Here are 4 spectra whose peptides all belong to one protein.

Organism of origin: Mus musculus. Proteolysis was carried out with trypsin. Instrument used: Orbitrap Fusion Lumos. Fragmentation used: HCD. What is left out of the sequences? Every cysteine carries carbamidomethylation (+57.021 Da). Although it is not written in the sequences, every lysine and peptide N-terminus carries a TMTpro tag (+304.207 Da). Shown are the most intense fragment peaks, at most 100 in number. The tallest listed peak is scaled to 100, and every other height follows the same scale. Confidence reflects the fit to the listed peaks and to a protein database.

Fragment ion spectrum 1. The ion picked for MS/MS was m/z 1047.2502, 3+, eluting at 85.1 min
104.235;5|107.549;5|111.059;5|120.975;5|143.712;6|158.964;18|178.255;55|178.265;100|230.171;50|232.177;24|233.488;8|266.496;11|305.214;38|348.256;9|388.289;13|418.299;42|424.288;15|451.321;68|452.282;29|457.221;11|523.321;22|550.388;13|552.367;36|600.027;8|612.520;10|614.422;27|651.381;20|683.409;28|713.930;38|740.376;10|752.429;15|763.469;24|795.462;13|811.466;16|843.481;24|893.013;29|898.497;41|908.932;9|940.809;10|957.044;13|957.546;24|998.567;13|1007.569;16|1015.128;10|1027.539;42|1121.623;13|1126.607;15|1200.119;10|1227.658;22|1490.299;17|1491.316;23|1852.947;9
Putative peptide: FAQTLEKVCVQTVESGAMTK
Match probability: 99%
Alternative assignments: none close
Peak assignments:
tag ion: 305.214
a1: 424.288
y1: 451.321
b1: 452.282
b2: 523.321
y2: 552.367
b3: 651.381
y3: 683.409
b7^2+: 713.930
b4: 752.429
b8^2+: 763.469
y5: 811.466
b9^2+: 843.481
b10^2+: 893.013
y6: 898.497
b11^2+: 957.044
b11^2+ 13C: 957.546
b12-H2O^2+: 998.567
b12^2+: 1007.569
y7: 1027.539
b14^2+: 1121.623
y8: 1126.607
y9: 1227.658

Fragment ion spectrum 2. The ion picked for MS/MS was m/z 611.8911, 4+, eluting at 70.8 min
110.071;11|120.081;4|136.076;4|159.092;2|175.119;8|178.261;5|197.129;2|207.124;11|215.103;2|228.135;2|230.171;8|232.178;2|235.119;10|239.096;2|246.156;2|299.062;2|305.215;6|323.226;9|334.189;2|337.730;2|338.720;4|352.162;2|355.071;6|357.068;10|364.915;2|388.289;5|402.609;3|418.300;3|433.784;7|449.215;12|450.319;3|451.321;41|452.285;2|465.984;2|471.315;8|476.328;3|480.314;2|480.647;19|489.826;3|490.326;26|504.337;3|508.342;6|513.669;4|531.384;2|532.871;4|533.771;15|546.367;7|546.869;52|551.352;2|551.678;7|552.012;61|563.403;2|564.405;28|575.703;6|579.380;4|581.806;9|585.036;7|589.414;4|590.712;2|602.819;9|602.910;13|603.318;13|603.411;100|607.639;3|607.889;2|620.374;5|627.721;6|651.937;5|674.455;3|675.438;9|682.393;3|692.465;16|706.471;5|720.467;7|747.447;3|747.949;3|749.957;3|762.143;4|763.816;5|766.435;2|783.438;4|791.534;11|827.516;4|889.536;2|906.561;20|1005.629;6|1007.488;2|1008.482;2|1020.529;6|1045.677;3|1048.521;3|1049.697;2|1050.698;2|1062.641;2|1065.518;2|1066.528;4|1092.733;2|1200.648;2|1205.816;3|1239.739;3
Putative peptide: EKLILPHVDVQLK
Match probability: 99%
Alternative assignments: none close
Peak assignments:
immonium H: 110.071
int PH-CO: 207.124
int VD: 215.103
int VQ: 228.135
int PH: 235.119
tag ion: 305.215
int PHV: 334.189
int HVD: 352.162
b2^2+: 433.784
int PHVD: 449.215
y1: 451.321
b7^3+: 480.647
b3^2+: 490.326
b8^3+: 513.669
b4^2+: 546.869
b9^3+: 552.012
y2: 564.405
b10^3+: 585.036
b5^2+: 603.411
parent-NH3^4+: 607.639
parent-NH3^4+ 13C: 607.889
y8^2+: 620.374
b11^3+: 627.721
b6^2+: 651.937
y3-H2O: 674.455
y3-NH3: 675.438
y3: 692.465
b7^2+: 720.467
y4: 791.534
b9^2+: 827.516
y5-NH3: 889.536
y5: 906.561
y6: 1005.629
b4: 1092.733
b5: 1205.816
y8: 1239.739

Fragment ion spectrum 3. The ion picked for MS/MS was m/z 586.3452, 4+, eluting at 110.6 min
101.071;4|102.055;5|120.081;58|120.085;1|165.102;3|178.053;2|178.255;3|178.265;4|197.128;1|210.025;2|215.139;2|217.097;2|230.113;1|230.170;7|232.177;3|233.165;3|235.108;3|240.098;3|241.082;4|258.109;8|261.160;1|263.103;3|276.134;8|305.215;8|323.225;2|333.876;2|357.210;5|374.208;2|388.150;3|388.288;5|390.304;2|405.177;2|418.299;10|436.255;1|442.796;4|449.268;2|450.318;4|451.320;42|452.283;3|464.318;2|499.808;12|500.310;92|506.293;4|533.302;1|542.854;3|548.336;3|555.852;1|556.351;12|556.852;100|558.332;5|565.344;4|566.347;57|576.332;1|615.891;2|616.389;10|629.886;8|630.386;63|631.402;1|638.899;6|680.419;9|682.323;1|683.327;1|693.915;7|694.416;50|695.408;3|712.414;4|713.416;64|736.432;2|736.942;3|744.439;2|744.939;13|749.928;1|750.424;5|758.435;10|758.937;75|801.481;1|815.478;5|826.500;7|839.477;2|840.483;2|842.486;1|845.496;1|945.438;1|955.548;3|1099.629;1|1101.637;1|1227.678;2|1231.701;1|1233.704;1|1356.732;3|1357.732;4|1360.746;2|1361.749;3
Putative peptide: FKDIFQEIFDK
Match probability: 99%
Alternative assignments: none close
Peak assignments:
immonium Q: 101.071
immonium E: 102.055
immonium F: 120.081
int QE-CO: 230.113
int IF-CO: 233.165
int FD-CO: 235.108
int QE-H2O: 240.098
int QE: 258.109
int IF: 261.160
int FD: 263.103
int FQ: 276.134
tag ion: 305.215
y3^2+: 357.210
int FQE: 405.177
b2^2+: 442.796
y1: 451.320
b1: 452.283
b3^2+: 500.310
y6-H2O^2+: 533.302
y2-H2O: 548.336
b4^2+: 556.852
y2: 566.347
b5^2+: 630.386
b6^2+: 694.416
y3-H2O: 695.408
y3: 713.416
b7-H2O^2+: 749.928
b7-NH3^2+: 750.424
b7^2+: 758.937
b8^2+: 815.478
y4: 826.500
y5: 955.548

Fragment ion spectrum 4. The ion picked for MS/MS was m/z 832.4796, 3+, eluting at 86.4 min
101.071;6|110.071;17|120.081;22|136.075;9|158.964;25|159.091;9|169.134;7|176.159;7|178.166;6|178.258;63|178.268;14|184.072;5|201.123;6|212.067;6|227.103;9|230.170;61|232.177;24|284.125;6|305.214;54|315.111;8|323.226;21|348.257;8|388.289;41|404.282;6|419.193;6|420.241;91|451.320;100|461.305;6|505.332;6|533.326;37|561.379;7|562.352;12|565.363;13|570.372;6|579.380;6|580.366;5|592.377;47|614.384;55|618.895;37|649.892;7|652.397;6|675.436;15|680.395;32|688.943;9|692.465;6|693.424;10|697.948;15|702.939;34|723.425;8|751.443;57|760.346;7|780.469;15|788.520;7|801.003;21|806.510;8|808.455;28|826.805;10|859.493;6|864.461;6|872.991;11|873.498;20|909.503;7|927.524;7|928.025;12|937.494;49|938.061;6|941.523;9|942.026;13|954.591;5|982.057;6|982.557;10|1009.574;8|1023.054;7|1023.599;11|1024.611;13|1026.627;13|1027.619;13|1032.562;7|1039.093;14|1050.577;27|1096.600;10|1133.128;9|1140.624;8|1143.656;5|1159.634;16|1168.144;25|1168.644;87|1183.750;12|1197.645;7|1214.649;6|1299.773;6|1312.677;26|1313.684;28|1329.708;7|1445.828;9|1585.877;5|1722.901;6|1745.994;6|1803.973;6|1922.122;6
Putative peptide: DIFQEIFDKHYK
Match probability: 99%
Alternative assignments: none close
Peak assignments:
immonium Q: 101.071
immonium H: 110.071
immonium F: 120.081
immonium Y: 136.075
tag ion: 305.214
b1: 420.241
y1: 451.320
a2: 505.332
b2: 533.326
int KH: 570.372
y4^2+: 592.377
y2: 614.384
y5^2+: 649.892
a3: 652.397
b3: 680.395
y6^2+: 723.425
y3: 751.443
b4: 808.455
parent-NH3^3+: 826.805
b9^2+: 872.991
b9^2+ 13C: 873.498
a5: 909.503
b5: 937.494
b10^2+: 941.523
b10^2+ 13C: 942.026
y10^2+: 982.057
y10^2+ 13C: 982.557
b11^2+: 1023.054
b6-H2O: 1032.562
b6: 1050.577
y4: 1183.750
b7: 1197.645
b8: 1312.677
b8 13C: 1313.684
y6: 1445.828

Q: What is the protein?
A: Isocitrate dehydrogenase [NADP], mitochondrial (Idh2, P54071).

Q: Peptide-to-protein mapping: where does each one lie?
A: EKLILPHVDVQLK (68-80), FKDIFQEIFDK (262-272), DIFQEIFDKHYK (264-275), FAQTLEKVCVQTVESGAMTK (394-413).

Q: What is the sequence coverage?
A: Sequence coverage: 47/452 residues, 10%.